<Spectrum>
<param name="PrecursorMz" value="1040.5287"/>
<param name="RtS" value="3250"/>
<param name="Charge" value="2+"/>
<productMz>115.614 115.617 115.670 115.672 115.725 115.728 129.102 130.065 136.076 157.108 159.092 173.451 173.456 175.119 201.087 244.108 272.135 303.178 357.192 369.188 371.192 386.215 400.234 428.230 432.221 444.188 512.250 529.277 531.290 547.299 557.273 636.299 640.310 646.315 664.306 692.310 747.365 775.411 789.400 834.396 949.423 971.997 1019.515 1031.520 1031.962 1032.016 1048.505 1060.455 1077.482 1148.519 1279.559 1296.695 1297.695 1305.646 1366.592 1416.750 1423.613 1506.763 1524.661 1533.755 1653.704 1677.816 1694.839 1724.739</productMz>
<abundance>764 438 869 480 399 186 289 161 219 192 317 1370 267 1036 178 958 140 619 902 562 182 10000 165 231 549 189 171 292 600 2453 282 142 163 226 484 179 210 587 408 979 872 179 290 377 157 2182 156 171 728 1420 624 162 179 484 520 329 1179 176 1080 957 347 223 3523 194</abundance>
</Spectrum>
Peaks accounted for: y3 386.215, b15 1694.839, b4 547.299, precursor-NH3²⁺ 1032.016, y1 175.119, y14 1533.755, b6 775.411, y3-NH3 369.188, y12 1305.646, y5 664.306, precursor-H2O²⁺ 1031.520, b13 1416.750, b15-NH3 1677.816, immonium Y 136.076, y1-H2O 157.108, y9 1048.505, y2-NH3 272.135
First choice: RKFDVEGTVAAIEYDPNR
Posterior probability: 0.90
Chemical formula: C91H142N26O30
Calculated mass: 2079.0385 Da
Precursor mass error: +2.1 ppm
Matched intensity: 53%
Backbone bonds with an ion: 6 of 17
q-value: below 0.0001
Organism: Sulfurospirillum multivorans
Measured neutral mass: 2079.043 Da
Probably mixed in: WGLAETGSMAQDSTDVEQR, charge 2, m/z 1040.97; its peaks: b2 244.108, y2 303.178, b3 357.192, b4 428.230, y3 432.221, y4 531.290, b5 557.273, y5 646.315, y6 747.365, y7 834.396, y8 949.423, y9 1077.482, y10 1148.519, y11 1279.559, y12 1366.592, y13 1423.613, y14 1524.661, y15 1653.704, y16 1724.739

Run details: Organisms in this study: Sulfurospirillum multivorans and Sulfurospirillum cavolei NBRC 109482. Sample details: material: cells; extract: crude extract, short SDS gel cleanup. Protease: trypsin. The instrument in this experiment was Orbitrap Fusion; ions were fragmented by HCD.